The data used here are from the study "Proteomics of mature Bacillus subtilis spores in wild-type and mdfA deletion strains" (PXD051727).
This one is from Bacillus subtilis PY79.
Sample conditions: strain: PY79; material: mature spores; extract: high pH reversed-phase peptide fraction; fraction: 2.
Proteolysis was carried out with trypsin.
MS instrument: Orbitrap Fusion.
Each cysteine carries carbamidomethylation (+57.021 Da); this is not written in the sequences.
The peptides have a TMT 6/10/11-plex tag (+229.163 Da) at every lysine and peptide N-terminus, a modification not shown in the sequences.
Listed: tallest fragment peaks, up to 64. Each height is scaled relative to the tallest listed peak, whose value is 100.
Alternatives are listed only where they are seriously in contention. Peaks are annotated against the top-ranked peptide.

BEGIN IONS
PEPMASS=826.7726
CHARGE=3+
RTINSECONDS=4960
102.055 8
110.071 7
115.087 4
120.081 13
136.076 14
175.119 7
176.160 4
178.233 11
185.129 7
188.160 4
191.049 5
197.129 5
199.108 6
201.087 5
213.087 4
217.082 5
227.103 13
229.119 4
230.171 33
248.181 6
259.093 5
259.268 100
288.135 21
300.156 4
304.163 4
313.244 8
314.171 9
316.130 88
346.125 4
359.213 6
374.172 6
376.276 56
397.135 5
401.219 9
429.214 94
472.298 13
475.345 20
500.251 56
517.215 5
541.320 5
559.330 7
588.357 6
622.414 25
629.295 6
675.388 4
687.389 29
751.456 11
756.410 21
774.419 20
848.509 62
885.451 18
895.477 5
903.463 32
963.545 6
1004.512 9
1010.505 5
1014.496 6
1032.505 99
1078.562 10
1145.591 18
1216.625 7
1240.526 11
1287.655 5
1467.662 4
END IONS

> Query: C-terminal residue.
Lysine [K].

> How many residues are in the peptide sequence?
A total of 18 residues.

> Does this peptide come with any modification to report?
None to report.

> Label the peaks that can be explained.
- 376.276: y1
- 475.345: y2
- 622.414: y3
- 751.456: y4
- 848.509: y5
- 963.545: y6
- 1078.562: y7
- 359.213: b1
- 472.298: b2
- 559.330: b3
- 687.389: b4
- 774.419: b5
- 903.463: b6
- 1032.505: b7
- 1145.591: b8
- 1216.625: b9
- 1287.655: b10
- 541.320: b3-H2O
- 756.410: b5-H2O
- 885.451: b6-H2O
- 1014.496: b7-H2O
- 1004.512: a7
- 185.129: internal LA
- 199.108: internal PE-CO
- 213.087: internal DP
- 217.082: internal SE
- 227.103: internal PE
- 229.119: internal LD
- 259.093: internal EE
- 300.156: internal ALD
- 314.171: internal ELA
- 346.125: internal SEE
- 374.172: internal PEF
- 102.055: immonium E
- 120.081: immonium F
- 230.171: tag ion

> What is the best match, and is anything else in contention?
- ELSQSEELAALDDPEFVK - high

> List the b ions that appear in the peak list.
b1, b2, b3, b4, b5, b6, b7, b8, b9 and b10.

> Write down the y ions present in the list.
y1, y2, y3, y4, y5, y6 and y7.

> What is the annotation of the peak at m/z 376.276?
Identity of m/z 376.276: y1 - the last residue (K), charge 1+.

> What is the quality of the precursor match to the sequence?
Theoretical m/z 826.7720; mass error +0.7 ppm.